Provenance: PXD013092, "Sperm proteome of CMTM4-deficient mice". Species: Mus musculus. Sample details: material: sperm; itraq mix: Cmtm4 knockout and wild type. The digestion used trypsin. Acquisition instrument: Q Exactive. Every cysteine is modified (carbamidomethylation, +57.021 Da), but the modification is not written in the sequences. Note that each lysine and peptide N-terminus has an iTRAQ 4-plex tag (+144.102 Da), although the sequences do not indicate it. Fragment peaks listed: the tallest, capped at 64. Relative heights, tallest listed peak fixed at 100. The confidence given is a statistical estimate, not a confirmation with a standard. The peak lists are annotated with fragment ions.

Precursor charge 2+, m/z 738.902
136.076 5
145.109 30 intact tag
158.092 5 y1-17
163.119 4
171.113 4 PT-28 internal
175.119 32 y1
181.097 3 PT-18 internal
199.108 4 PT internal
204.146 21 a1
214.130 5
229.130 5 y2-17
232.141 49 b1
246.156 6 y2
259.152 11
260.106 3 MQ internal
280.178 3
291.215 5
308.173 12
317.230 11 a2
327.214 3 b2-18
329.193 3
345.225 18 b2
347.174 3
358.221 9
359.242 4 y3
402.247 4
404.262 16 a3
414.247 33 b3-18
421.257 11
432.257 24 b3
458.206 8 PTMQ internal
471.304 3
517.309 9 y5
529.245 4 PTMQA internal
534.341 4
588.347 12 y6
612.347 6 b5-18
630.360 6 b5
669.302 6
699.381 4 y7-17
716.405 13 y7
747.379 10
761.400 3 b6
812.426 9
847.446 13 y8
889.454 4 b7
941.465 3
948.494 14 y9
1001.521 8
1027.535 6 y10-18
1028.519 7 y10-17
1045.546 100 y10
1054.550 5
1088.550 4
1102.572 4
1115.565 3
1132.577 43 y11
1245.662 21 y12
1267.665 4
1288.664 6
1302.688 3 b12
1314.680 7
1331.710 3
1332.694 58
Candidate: SLSPTMQAGTIAR
Confidence: 99%
Molecular formula: C59[13C]3H109N18[15N]O20S | Calculated mass: 1475.7888 Da | Share of listed intensity explained: 72% | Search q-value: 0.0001 | Species: Mus musculus | Neutral mass: 1475.789 Da | Specificity: one end was not made by the enzyme | Order not shown by the fragments: G9-T10